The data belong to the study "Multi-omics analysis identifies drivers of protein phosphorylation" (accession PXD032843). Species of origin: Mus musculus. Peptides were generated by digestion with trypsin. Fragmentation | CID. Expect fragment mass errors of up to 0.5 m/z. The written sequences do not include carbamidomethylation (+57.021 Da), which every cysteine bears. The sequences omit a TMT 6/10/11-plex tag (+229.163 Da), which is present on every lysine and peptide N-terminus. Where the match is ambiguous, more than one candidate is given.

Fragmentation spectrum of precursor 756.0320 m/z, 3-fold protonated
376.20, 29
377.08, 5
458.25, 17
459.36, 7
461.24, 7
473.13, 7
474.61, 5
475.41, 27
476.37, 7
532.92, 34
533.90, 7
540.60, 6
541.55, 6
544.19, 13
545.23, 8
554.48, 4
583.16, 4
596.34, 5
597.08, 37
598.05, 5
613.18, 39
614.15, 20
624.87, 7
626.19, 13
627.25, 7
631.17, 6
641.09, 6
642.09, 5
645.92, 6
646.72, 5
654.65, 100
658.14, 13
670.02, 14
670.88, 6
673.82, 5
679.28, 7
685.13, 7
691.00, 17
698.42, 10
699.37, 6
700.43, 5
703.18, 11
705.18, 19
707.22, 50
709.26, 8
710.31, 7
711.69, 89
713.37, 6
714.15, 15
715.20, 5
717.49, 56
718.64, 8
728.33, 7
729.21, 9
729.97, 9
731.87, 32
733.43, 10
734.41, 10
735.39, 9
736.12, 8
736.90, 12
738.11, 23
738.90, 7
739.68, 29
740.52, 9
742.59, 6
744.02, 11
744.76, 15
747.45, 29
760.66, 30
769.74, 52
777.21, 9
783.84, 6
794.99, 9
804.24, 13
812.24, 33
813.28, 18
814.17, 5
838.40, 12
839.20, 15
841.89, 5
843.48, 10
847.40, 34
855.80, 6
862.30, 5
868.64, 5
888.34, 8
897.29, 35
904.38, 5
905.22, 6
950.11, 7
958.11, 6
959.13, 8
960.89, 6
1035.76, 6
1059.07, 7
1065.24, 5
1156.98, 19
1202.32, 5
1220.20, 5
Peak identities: 376.20 = y1, 377.08 = y1 13C, 458.25 = b2, 459.36 = b2 13C, 475.41 = y2 or b6 2+, 532.92 = b7 2+, 544.19 = y3-H3PO4, 597.08 = b8 2+, 626.19 = b4, 654.65 = b9 2+, 729.21 = y4, 769.74 = b11 2+, 847.40 = b13-H3PO4 2+, 897.29 = b14-H3PO4 2+
Possible peptides:
1. VEPAWHDQDETSS[+79.9663]VK - 0.70
2. VEPAWHDQDETS[+79.9663]SVK - 0.25
Positional isomers that this scan does not fully resolve.
Species: Mus musculus
Neutral mass: 2265.074 Da